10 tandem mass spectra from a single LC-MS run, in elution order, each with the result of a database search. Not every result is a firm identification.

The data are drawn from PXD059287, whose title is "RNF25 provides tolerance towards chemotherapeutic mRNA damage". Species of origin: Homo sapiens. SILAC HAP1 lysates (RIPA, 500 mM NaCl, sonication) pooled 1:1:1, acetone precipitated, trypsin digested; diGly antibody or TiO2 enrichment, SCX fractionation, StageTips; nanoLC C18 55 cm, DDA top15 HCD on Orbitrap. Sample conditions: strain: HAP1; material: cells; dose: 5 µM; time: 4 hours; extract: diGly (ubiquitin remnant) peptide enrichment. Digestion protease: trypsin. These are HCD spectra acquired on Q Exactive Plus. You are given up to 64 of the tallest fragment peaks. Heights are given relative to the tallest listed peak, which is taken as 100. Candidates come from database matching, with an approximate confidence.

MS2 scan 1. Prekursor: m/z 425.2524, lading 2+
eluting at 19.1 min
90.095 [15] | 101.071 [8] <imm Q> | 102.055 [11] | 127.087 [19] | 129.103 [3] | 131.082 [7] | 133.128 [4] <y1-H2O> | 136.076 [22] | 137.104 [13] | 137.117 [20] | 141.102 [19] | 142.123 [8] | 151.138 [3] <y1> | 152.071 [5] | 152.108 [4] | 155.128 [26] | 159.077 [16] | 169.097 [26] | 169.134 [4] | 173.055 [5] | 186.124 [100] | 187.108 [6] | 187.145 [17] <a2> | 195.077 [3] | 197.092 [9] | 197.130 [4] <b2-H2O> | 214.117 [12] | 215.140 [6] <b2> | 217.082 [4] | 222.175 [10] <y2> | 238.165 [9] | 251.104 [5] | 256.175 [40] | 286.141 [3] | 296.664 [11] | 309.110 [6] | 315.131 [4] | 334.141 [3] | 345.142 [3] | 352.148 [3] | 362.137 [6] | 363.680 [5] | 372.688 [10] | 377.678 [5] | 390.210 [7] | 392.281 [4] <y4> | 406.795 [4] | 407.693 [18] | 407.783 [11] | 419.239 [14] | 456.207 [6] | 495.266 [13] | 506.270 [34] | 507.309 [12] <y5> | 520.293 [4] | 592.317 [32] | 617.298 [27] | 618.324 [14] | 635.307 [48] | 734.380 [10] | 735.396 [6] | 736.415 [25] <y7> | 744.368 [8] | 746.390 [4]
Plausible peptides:
  LTQDAVAK[+4.0251] | probable
Theoretical neutral mass: 848.4905 Da
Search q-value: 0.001

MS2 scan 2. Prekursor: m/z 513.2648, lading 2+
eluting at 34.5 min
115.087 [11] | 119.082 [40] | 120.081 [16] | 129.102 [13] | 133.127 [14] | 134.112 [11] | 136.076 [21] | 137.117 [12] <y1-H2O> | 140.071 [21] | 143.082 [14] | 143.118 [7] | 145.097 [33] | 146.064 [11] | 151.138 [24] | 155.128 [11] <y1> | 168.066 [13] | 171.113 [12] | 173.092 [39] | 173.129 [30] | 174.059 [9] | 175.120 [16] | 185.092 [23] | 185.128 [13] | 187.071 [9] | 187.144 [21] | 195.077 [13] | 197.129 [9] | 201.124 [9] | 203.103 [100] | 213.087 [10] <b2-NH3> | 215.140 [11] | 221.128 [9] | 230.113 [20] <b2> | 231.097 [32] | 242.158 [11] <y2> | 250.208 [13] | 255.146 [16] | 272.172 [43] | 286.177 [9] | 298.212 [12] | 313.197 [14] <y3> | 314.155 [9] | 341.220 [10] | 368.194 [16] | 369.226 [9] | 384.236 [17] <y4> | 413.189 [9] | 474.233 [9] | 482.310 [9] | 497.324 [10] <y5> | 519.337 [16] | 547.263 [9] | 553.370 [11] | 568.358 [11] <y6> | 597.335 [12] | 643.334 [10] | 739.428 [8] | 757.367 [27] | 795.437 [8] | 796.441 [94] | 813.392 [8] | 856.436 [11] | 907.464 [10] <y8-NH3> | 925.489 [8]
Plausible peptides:
  TQC[+125.0477]ALAASK[+8.0142] | probable

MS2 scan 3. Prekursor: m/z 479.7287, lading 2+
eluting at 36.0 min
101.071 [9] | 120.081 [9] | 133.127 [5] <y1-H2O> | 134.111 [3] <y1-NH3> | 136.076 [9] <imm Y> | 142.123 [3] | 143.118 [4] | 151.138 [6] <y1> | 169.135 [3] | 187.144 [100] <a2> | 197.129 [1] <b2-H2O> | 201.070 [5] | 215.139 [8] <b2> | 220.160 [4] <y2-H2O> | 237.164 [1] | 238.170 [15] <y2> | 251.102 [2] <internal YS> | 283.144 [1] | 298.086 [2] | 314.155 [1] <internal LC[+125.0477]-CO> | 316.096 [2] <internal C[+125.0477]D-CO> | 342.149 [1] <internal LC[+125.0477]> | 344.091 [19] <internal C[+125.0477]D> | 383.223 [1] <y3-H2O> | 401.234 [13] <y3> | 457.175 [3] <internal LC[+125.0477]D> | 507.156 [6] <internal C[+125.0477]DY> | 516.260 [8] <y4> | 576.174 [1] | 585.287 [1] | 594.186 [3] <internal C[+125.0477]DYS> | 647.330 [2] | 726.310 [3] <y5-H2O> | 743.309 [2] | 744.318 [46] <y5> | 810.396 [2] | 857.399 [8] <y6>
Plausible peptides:
  TLC[+125.0477]DYSK[+4.0251] | probable

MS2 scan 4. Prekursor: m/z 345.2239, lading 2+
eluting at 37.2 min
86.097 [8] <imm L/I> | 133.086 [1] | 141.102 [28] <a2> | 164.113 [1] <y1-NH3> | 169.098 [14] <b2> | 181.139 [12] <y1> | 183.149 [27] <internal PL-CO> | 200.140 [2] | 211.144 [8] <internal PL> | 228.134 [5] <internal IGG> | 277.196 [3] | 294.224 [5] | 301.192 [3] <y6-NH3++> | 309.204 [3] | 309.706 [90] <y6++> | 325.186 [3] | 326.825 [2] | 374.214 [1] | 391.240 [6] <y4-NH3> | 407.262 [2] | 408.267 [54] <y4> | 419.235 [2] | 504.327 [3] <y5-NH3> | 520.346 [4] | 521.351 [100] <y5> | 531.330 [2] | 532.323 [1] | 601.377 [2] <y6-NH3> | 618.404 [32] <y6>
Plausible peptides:
  APLIGGR[+6.0201] | uncertain
  APLLGGR[+6.0201] | uncertain

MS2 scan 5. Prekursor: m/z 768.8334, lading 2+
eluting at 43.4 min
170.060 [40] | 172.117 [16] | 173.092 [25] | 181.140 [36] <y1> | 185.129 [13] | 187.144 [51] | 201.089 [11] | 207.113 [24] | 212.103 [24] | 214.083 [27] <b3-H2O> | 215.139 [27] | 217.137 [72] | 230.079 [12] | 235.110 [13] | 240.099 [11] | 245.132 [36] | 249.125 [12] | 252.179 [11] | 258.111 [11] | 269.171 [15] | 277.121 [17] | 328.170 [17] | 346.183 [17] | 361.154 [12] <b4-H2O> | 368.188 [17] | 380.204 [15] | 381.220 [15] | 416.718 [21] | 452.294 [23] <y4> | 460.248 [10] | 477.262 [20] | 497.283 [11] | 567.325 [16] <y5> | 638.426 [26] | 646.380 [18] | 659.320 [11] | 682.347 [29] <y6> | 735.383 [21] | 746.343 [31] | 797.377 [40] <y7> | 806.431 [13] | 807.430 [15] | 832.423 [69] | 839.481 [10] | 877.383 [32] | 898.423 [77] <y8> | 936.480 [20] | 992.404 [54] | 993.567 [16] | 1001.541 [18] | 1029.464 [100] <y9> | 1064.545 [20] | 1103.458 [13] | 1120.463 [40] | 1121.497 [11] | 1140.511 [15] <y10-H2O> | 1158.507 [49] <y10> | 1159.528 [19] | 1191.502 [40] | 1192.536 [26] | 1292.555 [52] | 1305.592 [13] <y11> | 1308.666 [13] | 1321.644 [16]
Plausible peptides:
  GSSFEMTDDDSAIR[+6.0201] | secure
Theoretical neutral mass: 1535.6505 Da
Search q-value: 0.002

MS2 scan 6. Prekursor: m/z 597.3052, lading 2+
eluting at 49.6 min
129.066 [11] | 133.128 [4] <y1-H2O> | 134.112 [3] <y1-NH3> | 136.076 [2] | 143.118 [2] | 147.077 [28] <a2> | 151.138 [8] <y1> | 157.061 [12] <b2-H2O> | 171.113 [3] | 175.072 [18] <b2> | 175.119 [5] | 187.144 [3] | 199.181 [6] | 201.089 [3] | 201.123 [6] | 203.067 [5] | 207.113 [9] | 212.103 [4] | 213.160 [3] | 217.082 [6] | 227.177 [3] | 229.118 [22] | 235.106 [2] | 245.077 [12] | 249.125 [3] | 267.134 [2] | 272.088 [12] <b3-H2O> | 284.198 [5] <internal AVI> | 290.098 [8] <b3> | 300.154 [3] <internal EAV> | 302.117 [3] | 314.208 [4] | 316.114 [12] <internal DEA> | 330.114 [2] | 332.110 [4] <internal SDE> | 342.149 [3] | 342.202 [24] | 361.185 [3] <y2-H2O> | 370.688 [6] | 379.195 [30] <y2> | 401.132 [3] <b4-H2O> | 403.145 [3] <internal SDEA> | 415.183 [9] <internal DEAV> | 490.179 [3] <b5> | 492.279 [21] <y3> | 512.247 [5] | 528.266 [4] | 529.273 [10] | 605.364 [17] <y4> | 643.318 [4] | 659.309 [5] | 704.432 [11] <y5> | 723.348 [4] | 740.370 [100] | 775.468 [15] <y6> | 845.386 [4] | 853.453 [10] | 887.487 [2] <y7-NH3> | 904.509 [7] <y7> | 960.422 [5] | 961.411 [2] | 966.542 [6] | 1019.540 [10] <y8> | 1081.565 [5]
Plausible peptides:
  SSDEAVILC[+125.0477]K[+4.0251] | probable

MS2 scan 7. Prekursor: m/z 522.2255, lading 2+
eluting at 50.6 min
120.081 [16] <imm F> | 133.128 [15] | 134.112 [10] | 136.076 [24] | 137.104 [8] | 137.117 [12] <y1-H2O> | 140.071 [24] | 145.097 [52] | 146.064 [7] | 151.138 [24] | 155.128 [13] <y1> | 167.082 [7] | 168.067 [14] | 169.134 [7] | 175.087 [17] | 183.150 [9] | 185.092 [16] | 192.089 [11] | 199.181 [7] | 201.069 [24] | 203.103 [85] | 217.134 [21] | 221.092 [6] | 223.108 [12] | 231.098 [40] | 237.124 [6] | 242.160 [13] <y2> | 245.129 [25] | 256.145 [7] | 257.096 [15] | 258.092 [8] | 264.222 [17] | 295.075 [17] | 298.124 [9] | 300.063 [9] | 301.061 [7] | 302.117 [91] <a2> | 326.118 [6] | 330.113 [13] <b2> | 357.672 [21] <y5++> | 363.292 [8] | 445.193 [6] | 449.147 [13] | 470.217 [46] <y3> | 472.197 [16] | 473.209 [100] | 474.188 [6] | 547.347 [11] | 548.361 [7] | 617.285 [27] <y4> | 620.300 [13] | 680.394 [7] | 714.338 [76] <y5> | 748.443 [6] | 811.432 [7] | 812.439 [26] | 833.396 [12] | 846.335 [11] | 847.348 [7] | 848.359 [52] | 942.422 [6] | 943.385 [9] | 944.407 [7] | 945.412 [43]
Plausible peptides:
  TC[+125.0477]PFC[+125.0477]SK[+8.0142] | probable

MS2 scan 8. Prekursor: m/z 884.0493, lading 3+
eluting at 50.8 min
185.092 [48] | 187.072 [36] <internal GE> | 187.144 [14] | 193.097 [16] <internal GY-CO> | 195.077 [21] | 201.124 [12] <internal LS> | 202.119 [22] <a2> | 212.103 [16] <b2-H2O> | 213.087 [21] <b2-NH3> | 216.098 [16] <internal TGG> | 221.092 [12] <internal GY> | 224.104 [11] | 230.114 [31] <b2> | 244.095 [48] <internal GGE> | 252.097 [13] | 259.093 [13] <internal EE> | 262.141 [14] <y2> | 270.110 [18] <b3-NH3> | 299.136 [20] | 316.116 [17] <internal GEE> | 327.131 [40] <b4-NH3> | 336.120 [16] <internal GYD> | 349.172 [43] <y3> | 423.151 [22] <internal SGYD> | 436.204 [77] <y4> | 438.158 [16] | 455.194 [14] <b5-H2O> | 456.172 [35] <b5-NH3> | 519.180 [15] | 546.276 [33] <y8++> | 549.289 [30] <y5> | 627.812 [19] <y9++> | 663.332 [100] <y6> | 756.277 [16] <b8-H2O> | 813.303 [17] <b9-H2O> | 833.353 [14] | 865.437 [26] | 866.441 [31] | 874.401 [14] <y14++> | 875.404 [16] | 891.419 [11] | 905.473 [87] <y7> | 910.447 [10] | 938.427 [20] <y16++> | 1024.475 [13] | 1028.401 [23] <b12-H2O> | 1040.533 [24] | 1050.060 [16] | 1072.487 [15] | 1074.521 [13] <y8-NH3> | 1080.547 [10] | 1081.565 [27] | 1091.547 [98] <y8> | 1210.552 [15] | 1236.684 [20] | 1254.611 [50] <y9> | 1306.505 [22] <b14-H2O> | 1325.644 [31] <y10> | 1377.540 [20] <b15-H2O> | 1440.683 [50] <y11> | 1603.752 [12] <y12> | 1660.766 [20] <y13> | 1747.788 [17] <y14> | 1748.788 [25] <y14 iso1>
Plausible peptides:
  QTGGEEGDGASGYDAYWK[+114.0429]NLSSDK selected as M+1 | secure
Theoretical neutral mass: 2648.1263 Da
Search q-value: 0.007

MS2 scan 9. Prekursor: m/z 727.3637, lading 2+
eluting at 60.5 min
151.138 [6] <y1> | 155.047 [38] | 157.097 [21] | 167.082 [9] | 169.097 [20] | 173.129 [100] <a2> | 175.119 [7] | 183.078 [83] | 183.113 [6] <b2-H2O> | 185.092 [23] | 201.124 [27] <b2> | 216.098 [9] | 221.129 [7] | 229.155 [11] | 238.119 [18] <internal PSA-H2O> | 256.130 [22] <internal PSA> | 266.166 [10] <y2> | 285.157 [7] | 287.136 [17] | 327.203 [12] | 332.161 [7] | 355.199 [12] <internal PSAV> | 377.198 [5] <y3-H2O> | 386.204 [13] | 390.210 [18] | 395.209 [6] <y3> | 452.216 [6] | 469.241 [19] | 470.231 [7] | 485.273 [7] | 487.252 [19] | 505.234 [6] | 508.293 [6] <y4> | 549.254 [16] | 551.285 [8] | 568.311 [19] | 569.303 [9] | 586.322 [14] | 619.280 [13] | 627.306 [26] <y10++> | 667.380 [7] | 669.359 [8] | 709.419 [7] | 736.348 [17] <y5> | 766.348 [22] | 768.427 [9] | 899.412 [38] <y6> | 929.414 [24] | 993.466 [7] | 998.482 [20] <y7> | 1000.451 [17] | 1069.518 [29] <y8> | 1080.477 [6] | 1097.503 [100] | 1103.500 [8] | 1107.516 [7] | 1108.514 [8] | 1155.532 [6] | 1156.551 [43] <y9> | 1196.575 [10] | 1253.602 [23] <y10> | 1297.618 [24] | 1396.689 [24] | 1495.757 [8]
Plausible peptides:
  SLPSAVYC[+125.0477]IEDK[+4.0251] | probable

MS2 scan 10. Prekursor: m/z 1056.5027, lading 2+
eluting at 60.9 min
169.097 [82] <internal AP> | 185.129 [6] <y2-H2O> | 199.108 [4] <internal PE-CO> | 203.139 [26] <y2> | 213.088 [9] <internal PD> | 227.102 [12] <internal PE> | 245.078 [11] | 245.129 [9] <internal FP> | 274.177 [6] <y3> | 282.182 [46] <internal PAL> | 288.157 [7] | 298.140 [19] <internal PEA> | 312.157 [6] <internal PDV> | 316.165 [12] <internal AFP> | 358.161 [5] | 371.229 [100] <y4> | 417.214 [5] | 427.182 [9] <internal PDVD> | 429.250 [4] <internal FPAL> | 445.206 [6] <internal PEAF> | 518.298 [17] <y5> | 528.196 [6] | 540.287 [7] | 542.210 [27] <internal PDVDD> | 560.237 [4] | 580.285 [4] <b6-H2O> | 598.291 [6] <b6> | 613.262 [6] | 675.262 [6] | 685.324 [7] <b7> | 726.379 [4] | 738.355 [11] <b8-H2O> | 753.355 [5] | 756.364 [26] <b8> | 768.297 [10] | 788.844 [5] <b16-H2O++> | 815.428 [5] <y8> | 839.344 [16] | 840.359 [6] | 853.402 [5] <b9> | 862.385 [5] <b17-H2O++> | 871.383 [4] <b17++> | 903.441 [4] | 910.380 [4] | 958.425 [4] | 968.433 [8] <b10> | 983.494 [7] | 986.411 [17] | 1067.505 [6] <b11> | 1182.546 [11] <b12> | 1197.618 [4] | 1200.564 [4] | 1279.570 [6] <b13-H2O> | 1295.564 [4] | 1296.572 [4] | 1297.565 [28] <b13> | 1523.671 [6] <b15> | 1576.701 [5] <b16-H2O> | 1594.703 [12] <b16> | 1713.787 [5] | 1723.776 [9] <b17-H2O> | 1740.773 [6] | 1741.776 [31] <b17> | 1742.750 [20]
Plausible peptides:
  TDK[+8.0142]SSASAPDVDDPEAFPALA | secure
Theoretical neutral mass: 2110.9786 Da
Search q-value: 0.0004